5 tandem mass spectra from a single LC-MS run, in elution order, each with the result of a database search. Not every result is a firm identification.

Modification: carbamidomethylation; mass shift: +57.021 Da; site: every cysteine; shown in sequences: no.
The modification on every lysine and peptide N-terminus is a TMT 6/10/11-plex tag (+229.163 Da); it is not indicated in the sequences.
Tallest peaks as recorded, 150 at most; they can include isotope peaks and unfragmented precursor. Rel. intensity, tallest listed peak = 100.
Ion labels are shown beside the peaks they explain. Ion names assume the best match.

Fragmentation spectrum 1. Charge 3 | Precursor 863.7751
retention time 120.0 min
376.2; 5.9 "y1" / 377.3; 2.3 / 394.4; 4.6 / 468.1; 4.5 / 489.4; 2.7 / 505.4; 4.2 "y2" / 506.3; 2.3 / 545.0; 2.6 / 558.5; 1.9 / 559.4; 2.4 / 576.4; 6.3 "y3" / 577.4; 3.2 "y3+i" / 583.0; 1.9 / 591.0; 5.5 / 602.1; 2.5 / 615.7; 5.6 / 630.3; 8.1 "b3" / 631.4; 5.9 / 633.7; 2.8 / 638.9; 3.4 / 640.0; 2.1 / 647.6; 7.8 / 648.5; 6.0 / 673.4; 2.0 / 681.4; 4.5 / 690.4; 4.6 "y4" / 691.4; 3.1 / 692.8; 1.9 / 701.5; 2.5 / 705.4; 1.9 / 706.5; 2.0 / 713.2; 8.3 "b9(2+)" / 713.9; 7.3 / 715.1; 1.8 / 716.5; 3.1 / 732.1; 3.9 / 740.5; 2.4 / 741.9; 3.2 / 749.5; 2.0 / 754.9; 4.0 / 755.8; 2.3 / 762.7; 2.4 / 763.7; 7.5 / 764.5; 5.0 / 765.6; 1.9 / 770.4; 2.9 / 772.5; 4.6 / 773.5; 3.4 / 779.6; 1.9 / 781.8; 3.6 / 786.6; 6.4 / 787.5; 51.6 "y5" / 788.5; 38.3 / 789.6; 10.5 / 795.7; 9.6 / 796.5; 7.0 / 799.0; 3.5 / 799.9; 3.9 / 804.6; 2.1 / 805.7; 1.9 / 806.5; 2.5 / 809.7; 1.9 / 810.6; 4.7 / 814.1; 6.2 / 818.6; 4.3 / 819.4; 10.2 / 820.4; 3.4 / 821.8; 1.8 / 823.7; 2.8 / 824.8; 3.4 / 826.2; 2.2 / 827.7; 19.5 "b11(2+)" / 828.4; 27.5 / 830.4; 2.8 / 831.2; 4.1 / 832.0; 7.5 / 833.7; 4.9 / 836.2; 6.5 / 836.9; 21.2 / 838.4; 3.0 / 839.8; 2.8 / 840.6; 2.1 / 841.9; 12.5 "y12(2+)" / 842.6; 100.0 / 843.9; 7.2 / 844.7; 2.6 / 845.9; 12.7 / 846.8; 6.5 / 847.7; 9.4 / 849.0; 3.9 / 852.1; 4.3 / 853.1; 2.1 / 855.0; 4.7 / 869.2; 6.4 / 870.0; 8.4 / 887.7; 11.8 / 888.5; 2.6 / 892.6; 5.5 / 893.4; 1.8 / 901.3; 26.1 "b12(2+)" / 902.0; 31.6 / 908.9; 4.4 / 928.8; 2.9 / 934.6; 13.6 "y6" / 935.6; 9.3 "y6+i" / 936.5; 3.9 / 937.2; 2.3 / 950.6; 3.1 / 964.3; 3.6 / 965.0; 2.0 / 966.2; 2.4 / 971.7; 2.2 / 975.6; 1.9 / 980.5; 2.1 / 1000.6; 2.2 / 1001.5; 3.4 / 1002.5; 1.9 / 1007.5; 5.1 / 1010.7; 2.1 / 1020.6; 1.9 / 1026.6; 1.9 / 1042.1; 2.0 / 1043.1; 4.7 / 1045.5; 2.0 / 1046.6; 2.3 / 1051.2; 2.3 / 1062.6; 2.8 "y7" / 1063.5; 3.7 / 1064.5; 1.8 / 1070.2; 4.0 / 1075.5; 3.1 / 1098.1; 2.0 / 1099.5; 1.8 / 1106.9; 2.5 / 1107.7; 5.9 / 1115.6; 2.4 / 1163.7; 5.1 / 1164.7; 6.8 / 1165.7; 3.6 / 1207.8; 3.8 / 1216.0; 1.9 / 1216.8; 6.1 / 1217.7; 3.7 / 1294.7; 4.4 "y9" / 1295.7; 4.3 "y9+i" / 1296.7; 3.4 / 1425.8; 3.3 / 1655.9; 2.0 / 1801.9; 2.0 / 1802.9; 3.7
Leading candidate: REDFQM[+15.9949]QLMTQFPNAEK picked at isotope +2
How sure: high
Also possible: REDFQMQLM[+15.9949]TQFPNAEK picked at isotope +2, very low
Same sequence; the site is what is uncertain.

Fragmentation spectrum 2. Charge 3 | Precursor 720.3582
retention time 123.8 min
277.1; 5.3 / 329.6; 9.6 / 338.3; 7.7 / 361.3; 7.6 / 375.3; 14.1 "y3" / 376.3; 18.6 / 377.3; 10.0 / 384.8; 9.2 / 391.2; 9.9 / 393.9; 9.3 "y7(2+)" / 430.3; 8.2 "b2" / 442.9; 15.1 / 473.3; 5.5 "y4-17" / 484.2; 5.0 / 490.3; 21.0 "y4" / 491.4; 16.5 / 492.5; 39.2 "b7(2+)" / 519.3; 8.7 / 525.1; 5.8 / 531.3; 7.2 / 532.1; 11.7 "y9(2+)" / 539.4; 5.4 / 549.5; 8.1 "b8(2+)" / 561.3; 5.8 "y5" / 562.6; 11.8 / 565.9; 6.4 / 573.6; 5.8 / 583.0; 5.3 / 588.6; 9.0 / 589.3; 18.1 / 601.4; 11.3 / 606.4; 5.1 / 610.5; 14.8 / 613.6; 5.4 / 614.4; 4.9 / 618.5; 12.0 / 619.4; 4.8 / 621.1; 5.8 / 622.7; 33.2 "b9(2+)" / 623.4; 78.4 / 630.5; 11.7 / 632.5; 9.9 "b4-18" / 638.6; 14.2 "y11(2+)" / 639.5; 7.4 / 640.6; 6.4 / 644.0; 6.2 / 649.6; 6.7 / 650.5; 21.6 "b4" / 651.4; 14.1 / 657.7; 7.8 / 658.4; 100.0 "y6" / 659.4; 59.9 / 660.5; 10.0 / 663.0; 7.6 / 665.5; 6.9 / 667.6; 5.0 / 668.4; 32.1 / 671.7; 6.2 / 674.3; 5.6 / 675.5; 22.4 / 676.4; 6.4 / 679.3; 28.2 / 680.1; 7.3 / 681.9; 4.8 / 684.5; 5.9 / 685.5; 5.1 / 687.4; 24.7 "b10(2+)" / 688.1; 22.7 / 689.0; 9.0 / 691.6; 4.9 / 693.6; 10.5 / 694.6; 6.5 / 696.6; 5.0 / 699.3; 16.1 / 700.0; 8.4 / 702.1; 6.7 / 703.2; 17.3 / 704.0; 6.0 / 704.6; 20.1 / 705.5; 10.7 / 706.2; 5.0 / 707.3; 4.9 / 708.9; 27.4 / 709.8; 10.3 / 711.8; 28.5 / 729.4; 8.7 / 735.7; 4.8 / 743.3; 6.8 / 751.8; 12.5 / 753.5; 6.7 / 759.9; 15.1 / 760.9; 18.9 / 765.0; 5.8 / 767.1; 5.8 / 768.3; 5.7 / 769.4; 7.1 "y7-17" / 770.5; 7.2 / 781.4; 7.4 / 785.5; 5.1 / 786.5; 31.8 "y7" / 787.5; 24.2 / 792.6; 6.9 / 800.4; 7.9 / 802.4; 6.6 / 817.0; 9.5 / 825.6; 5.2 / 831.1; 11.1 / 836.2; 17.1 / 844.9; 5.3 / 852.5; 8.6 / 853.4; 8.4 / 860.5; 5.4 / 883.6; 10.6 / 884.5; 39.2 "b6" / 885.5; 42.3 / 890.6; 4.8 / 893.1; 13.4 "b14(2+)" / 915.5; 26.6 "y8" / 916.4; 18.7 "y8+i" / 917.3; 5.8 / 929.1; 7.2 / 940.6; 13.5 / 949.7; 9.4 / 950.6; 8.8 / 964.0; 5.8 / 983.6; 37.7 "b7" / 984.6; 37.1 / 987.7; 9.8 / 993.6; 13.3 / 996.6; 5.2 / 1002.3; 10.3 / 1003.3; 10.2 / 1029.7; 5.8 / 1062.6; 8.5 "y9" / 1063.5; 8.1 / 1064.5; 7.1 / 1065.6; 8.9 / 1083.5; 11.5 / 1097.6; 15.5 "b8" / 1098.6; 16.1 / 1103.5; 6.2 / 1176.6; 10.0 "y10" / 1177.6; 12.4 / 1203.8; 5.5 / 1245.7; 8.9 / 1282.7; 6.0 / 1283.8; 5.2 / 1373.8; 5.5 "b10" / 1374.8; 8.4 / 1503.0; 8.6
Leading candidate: SLGYAYVNFQ[+0.9840]QPADAER
How sure: moderate
Also possible: SLGYAYVNFQQ[+0.9840]PADAER, very low; SLGYAYVN[+0.9840]FQQPADAER, very low
Same sequence; the site is what is uncertain.

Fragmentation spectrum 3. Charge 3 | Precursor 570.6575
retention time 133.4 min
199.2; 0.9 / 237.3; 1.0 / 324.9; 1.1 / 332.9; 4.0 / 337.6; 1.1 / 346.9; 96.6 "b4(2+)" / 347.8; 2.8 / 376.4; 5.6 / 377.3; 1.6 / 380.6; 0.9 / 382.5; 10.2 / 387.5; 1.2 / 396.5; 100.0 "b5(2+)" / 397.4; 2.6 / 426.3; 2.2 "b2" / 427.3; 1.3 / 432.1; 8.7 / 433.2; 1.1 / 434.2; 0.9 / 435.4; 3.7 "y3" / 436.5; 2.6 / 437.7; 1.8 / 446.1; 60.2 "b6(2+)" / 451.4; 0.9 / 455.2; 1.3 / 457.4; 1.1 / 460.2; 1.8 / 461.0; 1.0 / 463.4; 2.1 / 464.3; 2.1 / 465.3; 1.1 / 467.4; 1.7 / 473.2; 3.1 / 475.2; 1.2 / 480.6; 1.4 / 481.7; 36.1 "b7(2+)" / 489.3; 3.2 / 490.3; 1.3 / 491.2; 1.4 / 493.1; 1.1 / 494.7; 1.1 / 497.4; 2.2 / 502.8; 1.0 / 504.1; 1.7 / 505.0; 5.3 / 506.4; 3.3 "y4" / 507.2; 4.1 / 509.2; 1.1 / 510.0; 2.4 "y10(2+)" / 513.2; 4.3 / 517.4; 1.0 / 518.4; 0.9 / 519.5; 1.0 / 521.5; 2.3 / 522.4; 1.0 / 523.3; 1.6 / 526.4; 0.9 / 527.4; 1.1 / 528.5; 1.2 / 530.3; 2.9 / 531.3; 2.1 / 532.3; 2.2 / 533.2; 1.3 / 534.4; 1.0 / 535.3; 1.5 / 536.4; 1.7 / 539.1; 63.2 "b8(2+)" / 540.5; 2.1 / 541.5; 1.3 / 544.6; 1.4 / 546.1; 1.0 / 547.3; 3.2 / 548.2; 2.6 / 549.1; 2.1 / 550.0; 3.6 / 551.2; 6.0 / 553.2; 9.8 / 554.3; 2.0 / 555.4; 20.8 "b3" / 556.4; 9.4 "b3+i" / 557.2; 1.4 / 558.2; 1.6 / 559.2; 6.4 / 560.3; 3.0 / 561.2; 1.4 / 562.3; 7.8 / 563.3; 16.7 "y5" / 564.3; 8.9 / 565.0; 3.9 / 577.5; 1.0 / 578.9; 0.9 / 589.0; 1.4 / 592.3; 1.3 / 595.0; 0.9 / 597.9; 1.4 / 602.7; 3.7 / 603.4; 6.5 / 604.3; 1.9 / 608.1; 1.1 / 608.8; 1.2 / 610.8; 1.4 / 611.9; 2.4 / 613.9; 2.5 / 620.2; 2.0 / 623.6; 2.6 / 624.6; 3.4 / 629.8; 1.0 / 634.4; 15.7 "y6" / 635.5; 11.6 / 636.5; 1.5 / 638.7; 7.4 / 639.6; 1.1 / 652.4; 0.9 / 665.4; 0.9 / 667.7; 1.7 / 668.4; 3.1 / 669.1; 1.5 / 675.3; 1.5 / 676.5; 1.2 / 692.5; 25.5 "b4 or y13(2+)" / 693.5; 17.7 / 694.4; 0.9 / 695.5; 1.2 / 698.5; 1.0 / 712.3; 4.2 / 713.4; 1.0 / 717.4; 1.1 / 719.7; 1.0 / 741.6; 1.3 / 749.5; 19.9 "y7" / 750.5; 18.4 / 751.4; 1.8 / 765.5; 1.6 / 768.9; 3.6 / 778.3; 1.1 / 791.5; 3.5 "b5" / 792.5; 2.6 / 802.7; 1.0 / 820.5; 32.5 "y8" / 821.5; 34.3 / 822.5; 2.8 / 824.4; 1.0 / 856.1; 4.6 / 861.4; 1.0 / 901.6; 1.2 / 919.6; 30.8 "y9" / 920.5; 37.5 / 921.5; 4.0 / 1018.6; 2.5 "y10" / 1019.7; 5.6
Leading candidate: PVEHVVADAGAFLR
How sure: very high

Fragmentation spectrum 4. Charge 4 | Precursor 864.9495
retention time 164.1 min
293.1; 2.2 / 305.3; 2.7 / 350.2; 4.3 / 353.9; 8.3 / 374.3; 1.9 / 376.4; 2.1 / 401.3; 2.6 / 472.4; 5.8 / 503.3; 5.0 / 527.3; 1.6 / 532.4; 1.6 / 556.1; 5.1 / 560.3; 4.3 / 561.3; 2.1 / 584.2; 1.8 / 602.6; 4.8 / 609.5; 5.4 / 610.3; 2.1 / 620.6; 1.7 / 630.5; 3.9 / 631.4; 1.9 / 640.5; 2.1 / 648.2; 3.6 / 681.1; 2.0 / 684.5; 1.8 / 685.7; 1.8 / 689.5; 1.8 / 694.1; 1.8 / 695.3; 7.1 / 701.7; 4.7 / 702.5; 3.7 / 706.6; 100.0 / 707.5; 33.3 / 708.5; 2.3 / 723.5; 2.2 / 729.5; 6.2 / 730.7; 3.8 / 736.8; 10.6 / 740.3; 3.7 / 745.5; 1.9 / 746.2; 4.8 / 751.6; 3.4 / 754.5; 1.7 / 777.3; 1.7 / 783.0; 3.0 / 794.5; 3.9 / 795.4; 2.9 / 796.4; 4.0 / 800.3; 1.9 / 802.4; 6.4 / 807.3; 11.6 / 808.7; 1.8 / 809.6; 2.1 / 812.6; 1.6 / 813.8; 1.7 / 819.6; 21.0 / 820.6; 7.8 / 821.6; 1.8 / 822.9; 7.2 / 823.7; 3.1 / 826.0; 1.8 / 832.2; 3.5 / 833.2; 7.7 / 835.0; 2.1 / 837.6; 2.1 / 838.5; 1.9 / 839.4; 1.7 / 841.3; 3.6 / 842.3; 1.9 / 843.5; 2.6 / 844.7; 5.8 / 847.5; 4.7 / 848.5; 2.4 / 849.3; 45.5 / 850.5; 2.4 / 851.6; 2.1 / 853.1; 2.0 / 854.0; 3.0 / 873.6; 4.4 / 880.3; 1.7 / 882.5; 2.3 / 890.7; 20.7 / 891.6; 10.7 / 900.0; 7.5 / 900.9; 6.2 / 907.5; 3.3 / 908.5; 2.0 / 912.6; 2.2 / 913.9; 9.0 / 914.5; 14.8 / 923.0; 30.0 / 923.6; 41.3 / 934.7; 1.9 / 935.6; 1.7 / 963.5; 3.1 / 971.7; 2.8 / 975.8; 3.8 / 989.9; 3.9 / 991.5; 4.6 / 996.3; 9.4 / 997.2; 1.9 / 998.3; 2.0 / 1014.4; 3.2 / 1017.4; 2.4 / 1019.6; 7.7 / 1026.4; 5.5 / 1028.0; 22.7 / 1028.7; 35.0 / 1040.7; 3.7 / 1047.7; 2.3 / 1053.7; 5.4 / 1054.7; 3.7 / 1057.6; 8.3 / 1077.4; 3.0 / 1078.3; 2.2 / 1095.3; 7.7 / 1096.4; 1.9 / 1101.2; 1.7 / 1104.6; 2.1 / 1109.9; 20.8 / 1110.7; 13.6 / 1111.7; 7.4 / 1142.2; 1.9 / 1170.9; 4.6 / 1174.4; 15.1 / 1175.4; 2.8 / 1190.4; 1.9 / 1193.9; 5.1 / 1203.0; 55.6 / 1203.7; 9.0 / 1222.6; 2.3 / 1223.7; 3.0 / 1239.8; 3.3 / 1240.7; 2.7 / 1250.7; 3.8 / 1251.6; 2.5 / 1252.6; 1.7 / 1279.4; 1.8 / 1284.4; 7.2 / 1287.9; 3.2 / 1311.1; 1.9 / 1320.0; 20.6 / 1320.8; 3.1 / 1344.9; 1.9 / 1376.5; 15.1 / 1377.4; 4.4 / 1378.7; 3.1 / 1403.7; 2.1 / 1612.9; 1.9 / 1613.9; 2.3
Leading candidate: unknown

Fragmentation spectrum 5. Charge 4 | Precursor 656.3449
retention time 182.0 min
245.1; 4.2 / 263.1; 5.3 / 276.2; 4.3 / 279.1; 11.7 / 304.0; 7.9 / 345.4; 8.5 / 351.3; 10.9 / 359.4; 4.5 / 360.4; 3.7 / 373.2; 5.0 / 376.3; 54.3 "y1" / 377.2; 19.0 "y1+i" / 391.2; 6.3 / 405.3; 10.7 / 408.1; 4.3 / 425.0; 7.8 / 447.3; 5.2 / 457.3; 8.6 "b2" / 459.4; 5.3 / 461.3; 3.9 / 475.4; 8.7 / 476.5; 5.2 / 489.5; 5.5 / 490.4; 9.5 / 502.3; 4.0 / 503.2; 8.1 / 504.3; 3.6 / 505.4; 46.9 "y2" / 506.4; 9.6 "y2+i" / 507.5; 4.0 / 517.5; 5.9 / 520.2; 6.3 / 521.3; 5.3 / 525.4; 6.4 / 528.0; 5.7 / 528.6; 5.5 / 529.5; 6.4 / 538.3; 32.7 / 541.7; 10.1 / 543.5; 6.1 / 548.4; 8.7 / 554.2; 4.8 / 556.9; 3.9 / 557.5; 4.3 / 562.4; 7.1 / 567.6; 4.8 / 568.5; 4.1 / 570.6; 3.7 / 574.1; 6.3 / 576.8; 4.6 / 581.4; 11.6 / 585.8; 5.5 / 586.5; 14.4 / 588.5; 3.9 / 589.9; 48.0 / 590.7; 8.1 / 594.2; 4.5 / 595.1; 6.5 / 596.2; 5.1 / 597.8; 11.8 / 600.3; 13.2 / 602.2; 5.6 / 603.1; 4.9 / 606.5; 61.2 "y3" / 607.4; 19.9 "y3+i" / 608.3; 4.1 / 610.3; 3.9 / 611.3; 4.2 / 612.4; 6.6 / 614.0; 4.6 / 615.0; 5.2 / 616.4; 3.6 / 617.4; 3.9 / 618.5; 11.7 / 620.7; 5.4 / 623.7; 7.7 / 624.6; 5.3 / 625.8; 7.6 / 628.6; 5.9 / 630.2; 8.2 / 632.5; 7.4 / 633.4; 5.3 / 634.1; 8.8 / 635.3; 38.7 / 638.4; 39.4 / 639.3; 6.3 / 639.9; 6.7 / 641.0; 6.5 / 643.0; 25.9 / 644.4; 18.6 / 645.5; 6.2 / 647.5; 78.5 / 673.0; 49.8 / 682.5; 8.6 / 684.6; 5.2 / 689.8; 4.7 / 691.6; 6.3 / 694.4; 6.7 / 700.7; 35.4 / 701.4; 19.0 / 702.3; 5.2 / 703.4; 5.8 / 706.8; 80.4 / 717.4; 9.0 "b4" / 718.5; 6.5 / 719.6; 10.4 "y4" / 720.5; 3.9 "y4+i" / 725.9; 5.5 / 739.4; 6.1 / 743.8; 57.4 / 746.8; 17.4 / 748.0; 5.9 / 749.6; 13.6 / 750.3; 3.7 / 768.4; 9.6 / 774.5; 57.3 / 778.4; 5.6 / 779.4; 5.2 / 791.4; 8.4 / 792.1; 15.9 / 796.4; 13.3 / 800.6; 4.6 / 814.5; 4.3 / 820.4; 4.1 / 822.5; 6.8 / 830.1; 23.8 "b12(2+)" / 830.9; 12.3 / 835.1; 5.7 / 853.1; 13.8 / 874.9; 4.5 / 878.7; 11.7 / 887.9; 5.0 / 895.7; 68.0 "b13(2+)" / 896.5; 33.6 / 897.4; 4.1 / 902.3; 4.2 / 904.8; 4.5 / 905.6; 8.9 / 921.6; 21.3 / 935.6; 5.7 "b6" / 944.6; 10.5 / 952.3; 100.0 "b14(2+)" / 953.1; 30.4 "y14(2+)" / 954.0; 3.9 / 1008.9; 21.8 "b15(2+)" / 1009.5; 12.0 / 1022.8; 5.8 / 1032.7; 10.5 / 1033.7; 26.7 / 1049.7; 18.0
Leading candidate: INPYMSSPCHIEMILTEK picked at isotope +1
How sure: very high

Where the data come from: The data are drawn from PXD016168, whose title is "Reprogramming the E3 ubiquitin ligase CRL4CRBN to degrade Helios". The sample was sourced from Homo sapiens. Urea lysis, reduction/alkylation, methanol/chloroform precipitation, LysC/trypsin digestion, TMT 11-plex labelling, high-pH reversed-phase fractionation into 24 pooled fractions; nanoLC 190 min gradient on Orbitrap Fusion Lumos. The sample: run type: fraction series; strain: Jurkat; material: cells; health: T-cell acute lymphoblastic leukemia cell line; time: 4 hours; tmt channels: vehicle (DMSO) x3, ALV1 1 µM, ALV2 1 µM; fraction: 15. The peptides come from proteins digested with trypsin. Fragmentation: CID; instrument: Orbitrap Fusion Lumos. Fragments were measured at unit resolution, so match them within 0.5 m/z.